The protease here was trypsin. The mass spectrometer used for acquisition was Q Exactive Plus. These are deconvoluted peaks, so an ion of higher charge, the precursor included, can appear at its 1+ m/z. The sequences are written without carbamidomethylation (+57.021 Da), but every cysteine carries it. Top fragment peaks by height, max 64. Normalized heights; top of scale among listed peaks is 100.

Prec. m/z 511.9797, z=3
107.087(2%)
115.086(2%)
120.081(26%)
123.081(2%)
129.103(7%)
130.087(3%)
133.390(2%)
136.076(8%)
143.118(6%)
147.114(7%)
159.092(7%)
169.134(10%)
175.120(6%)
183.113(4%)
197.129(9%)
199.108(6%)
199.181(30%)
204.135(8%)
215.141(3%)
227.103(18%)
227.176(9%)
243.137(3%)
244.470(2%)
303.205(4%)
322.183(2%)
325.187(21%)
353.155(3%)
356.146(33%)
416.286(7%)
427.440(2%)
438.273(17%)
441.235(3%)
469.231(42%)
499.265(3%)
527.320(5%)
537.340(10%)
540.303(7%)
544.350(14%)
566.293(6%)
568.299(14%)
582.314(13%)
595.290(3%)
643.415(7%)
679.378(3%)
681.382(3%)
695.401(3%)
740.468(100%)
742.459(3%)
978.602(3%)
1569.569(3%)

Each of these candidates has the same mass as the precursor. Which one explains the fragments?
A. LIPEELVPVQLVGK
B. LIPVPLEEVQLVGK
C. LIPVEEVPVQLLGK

Selected: A, LIPEELVPVQLVGK. Looking at matched b and y ions, we get 10 for A, 7 for B and 4 for C.

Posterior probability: 99%
Assigned peaks: 147.114 -> y1 +K; 204.135 -> y2 +G; 303.205 -> y3 +V; 416.286 -> y4 +L; 544.350 -> y5 +Q; 643.415 -> y6 +V; 740.468 -> y7 +P; 227.176 -> b2 +LI; 582.314 -> b5 +PEE; 695.401 -> b6 +L; 129.103 -> y1-H2O; 130.087 -> y1-NH3; 527.320 -> y5-NH3; 199.181 -> a2; 169.134 -> int(VP-CO); 197.129 -> int(VP); 199.108 -> int(PE-CO); 227.103 -> int(PE); 325.187 -> int(PVQ); 356.146 -> int(PEE); 438.273 -> int(PVQL); 469.231 -> int(IPEE); 537.340 -> int(PVQLV); 568.299 -> int(PEELV)